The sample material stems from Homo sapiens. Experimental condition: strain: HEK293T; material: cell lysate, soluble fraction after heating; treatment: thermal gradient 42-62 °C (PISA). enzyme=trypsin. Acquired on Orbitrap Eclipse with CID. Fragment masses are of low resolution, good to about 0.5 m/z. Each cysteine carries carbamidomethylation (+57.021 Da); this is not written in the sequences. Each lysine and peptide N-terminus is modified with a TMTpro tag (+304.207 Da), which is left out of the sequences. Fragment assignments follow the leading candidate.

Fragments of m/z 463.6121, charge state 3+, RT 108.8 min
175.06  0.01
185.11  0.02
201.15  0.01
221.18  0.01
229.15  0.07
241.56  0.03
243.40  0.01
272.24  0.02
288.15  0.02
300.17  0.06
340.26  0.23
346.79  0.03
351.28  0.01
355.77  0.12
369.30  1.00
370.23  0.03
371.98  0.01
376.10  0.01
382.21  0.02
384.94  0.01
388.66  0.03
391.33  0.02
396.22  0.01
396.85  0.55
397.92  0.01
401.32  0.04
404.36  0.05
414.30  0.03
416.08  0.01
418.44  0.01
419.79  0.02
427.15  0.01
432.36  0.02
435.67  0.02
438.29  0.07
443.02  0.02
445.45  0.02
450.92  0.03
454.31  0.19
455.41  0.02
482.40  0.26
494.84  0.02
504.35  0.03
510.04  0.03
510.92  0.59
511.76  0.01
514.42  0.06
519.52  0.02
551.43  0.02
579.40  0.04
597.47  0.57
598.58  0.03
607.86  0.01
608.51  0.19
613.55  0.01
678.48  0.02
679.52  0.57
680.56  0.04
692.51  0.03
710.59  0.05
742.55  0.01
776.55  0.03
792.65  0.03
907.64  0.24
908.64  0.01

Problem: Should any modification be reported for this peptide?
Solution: Negative.

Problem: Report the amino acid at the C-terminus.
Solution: Arginine [R].

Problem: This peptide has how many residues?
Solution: Length: 10 residues.

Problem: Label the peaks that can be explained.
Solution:
y(3) +PPR: 369.30
y(4) +L: 482.40
y(5) +D: 597.47
y(6) +L: 710.59
y(6)++: 355.77
y(7)++ +A: 391.33
b(1) +V: 404.36
b(3) +GF: 608.51
b(4) +A: 679.52
b(4)++: 340.26
b(5) +L: 792.65
b(5)++: 396.85
b(6) +D: 907.64
b(6)++: 454.31
b(7)++ +L: 510.92
y(5)-H2O: 579.40
y(6)-H2O: 692.51
y(6)-H2O++: 346.79
y(3) M+1: 370.23
y(5) M+1: 598.58
b(4) M+1: 680.56
b(6) M+1: 908.64

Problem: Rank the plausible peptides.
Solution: VGFALDLPPR 99%